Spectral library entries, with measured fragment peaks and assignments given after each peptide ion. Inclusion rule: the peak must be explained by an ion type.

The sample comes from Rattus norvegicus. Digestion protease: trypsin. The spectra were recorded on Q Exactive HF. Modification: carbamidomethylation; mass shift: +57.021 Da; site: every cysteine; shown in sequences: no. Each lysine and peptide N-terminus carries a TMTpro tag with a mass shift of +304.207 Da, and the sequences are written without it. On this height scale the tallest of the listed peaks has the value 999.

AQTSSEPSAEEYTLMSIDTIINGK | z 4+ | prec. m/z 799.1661
136.076	50	imm. Y
167.081	53	int(PS-H2O)
185.092	50	int(PS)
187.144	31	int(TL-CO)
199.071	57	int(SE-H2O)
215.139	31	int(TL)
217.082	49	int(SE)
238.119	65	int(PSA-H2O)
256.129	38	int(PSA)
305.214	35	tag ion
376.251	83	b1
385.172	122	int(EPSA)
451.320	98	y1
504.310	177	b2
508.341	351	y2
514.214	123	int(PSAEE)
587.347	46	b3-H2O
605.358	251	b3
622.384	591	y3
674.380	115	b4-H2O
677.278	57	int(PSAEEY)
692.390	164	b4
718.442	96	y4-NH3
735.469	468	y4
761.411	190	b5-H2O
779.422	160	b5
848.552	70	y5
880.470	118	a6
890.454	165	b6-H2O
908.464	999	b6
949.600	63	y6
1064.628	114	y7
1092.551	56	b8
1145.575	69	b9-H2O
1163.587	78	b9
1177.712	31	y8
1264.744	66	y9
1292.629	109	b10
1395.785	41	y10
1421.670	102	b11
1667.772	51	b13-H2O
1685.782	45	b13
Est. probability: 0.99

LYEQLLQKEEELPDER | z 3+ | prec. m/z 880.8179
175.119	262	y1
304.161	999	y2
305.214	146	tag ion
390.304	75	a1
418.298	238	b1
499.214	84	y4-NH3
516.241	227	y4
581.361	116	b2
629.325	193	y5
710.404	185	b3
758.368	104	y6
838.463	264	b4
887.409	145	y7
951.547	213	b5
1016.452	139	y8
1064.630	178	b6
1192.691	94	b7
1576.812	124	y10
1624.992	94	b8
1689.895	143	y11
1754.034	104	b9
1802.980	85	y12
1883.077	111	b10
1931.039	68	y13
2012.120	290	b11
2060.083	73	y14
Est. probability: 0.99